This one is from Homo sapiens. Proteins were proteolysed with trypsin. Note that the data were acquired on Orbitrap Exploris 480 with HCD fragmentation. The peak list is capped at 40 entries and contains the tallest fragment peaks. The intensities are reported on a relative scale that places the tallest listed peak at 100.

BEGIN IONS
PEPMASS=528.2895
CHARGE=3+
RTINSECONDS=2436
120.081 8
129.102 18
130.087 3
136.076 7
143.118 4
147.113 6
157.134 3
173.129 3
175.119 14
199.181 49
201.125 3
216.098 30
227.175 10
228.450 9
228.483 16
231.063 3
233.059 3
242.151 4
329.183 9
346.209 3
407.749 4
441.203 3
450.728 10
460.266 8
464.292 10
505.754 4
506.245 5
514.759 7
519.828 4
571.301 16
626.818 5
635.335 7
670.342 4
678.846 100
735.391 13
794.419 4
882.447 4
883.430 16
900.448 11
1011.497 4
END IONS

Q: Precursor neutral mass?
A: A neutral mass of 1581.847 Da follows from (m/z − 1.00728) × 3.

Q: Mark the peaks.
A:
* 175.119 = y1 +R
* 460.266 = y3 +RE
* 900.448 = y7
* 450.728 = y7++
* 514.759 = y8++ +Q
* 571.301 = y9++ +I
* 635.335 = y10++ +Q
* 678.846 = y11++ +S
* 735.391 = y12++ +I
* 227.175 = b2 +LI
* 882.447 = y7-H2O
* 883.430 = y7-NH3
* 1011.497 = y8-NH3
* 505.754 = y8-H2O++
* 506.245 = y8-NH3++
* 626.818 = y10-NH3++
* 670.342 = y11-NH3++
* 199.181 = a2
* 173.129 = internal IS-CO
* 201.125 = internal IS
* 216.098 = internal SQ
* 242.151 = internal QI
* 329.183 = internal ISQ

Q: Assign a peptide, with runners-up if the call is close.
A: LISQIQPEVDRER
Posterior probability: 99%